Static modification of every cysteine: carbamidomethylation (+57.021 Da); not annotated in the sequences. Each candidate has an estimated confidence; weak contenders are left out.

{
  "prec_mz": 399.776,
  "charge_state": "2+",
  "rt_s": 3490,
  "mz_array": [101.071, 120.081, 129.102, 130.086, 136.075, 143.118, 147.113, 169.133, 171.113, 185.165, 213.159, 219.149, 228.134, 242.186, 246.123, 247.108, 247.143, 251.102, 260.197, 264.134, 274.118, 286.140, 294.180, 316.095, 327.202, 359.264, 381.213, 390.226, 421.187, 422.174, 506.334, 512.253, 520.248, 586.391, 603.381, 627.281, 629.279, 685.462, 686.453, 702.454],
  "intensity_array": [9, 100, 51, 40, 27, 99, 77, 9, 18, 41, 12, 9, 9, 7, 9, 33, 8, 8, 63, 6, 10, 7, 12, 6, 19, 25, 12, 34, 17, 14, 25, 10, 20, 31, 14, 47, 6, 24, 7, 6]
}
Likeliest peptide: IVNIVIK
Posterior probability: 0.90
Monoisotopic mass: 797.5375 Da
Backbone bonds with an ion: 6 of 6
Precursor neutral mass: 797.537 Da
Fragment annotation: y1 147.113, y2 260.197, y1-H2O 129.102, a2 185.165, y1-NH3 130.086, y5 586.391, y3 359.264, y6 685.462, b3 327.202, b2 213.159, y2-H2O 242.186
Looks chimeric with: GLDMSFK, 2+, precursor 399.20. Ions: b2 171.113, b3 286.140, y2 294.180, y3 381.213, y4 512.253, y5 627.281

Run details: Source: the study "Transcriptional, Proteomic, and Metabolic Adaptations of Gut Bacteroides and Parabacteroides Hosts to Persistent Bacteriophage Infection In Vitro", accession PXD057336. Proteins were cut into peptides with trypsin. Instrument: Orbitrap Exploris 480 (fragmentation by HCD).